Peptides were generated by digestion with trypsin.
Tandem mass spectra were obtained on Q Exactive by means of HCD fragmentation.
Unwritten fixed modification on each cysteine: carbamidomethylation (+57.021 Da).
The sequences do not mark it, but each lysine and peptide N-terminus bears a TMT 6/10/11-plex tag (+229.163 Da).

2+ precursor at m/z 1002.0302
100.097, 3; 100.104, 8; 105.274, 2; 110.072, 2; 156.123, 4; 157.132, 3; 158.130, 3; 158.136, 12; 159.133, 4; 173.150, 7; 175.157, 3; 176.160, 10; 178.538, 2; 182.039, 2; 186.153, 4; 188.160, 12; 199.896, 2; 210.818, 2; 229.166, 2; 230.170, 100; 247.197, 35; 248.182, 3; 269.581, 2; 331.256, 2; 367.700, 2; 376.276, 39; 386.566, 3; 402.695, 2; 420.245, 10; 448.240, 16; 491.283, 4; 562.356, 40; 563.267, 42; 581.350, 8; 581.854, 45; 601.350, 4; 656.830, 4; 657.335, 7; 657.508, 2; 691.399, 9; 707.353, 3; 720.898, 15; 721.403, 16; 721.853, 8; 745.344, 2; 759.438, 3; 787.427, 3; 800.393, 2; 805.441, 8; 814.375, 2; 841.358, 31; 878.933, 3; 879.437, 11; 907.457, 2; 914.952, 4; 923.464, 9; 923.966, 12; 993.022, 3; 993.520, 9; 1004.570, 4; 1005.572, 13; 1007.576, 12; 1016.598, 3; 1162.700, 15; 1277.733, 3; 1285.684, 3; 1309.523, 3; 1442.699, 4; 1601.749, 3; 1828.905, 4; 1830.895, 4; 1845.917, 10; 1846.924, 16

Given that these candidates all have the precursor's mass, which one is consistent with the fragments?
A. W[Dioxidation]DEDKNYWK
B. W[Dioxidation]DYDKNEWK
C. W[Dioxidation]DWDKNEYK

Answer B: W[Dioxidation]DYDKNEWK. How many b and y ions match? 5 for A, 12 for B and 4 for C.

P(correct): 0.90
Assigned peaks: tag ion at 230.170, y(1) at 376.276, a(1) at 420.245, b(1) at 448.240, y(2) at 562.356, b(2) at 563.267, y(5)²⁺ at 581.854, internal-KNE at 601.350, b(6)²⁺ at 656.830, y(3) at 691.399, y(7)²⁺ at 720.898, y(7)²⁺ isotope at 721.403, y(4)-H2O at 787.427, y(4) at 805.441, b(4) at 841.358, parent-H2O²⁺ at 993.022, parent-NH3²⁺ at 993.520, y(5) at 1162.700, y(6) at 1277.733